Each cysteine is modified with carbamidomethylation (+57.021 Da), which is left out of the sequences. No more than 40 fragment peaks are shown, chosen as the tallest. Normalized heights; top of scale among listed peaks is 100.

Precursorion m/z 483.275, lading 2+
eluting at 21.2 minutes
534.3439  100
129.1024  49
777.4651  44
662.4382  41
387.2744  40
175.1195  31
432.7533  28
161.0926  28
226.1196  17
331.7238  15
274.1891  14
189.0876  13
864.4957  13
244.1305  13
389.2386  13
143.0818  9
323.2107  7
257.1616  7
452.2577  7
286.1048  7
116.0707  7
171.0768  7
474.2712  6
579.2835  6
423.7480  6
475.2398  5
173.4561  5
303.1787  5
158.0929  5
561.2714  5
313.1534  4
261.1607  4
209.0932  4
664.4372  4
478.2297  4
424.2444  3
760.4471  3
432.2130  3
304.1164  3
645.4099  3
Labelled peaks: 175.1195 y1 +R, 274.1891 y2 +V, 387.2744 y3 +I, 534.3439 y4 +F, 662.4382 y5 +K, 331.7238 y5 2+, 777.4651 y6 +D, 389.2386 y6 2+, 864.4957 y7 +S, 432.7533 y7 2+, 189.0876 b2 +TS, 304.1164 b3 +D, 432.2130 b4 +K, 579.2835 b5 +F, 158.0929 y1-NH3, 257.1616 y2-NH3, 645.4099 y5-NH3, 323.2107 y5-NH3 2+, 760.4471 y6-NH3, 423.7480 y7-H2O 2+, 424.2444 y7-NH3 2+, 171.0768 b2-H2O, 286.1048 b3-H2O, 561.2714 b5-H2O, 161.0926 a2, 474.2712 precursor-H2O 2+, 244.1305 internal DK, 261.1607 internal FI, 478.2297 internal SDKF
Best hit: TSDKFIVR
Certainty: secure
Mods: none
Formula: C43H72N12O13
Matched intensity: 80%
Backbone bonds with an ion: 7 of 7
Protein: Large ribosomal subunit protein uL2 (rplB, Q8RIF8)
Position in protein: 264-271
Stretches of unproven order: none

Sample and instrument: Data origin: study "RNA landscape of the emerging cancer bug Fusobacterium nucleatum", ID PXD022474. The biological source of the sample is Fusobacterium nucleatum subsp. nucleatum ATCC 23726. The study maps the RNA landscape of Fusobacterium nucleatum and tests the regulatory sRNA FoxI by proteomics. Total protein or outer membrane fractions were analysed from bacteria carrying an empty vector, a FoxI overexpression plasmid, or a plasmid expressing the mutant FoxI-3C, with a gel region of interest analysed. Sample details: strain: ATCC 23726. Proteins were proteolysed with trypsin. The spectra come from Orbitrap Fusion, and fragmentation was by HCD.